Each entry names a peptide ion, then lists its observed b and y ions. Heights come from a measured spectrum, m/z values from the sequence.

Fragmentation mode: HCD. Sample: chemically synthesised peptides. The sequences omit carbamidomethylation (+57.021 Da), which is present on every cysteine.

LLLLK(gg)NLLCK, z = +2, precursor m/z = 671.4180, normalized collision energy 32
147.11(18%) "y1"
227.18(100%) "b2"
307.14(35%) "y2"
340.26(45%) "b3"
420.23(15%) "y3"
445.25(13%) "y6(2+)"
501.79(22%) "y7(2+)"
558.33(30%) "y8(2+)"
614.88(11%) "y9(2+)"
647.35(42%) "y5"
889.49(82%) "y6"
1002.58(79%) "y7"
1115.66(84%) "y8"

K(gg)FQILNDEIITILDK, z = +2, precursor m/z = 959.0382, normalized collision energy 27
147.11(10%) "y1"
262.14(15%) "y2"
375.22(52%) "y3"
390.21(50%) "b2"
488.31(20%) "y4"
518.27(56%) "b3"
589.36(45%) "y5"
631.36(65%) "b4"
702.44(26%) "y6"
744.44(39%) "b5"
815.52(8%) "y7"
973.51(13%) "b7"
1059.59(21%) "y9"
1173.64(69%) "y10"
1215.64(19%) "b9"
1286.72(100%) "y11"
1328.72(23%) "b10"
1399.80(60%) "y12"
1429.77(12%) "b11"
1527.86(44%) "y13"
1542.85(11%) "b12"
1674.93(20%) "y14"

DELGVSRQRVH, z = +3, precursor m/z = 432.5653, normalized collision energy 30
156.08(4%) "y1"
245.08(28%) "b2"
391.72(6%) "y6(2+)"
441.26(5%) "y7(2+)"
469.77(89%) "y8(2+)"
526.31(100%) "y9(2+)"
539.30(1%) "y4"
590.83(4%) "y10(2+)"

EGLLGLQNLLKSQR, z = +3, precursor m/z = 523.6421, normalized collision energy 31
175.12(2%) "y1"
187.07(7%) "b2"
300.16(6%) "b3"
390.21(6%) "y3"
429.76(2%) "y7(2+)"
493.79(9%) "y8(2+)"
518.30(5%) "y4"
550.33(12%) "y9(2+)"
578.84(100%) "y10(2+)"
631.39(6%) "y5"
635.39(32%) "y11(2+)"
691.93(3%) "y12(2+)"
720.44(4%) "y13(2+)"
744.47(3%) "y6"
858.52(5%) "y7"
986.57(2%) "y8"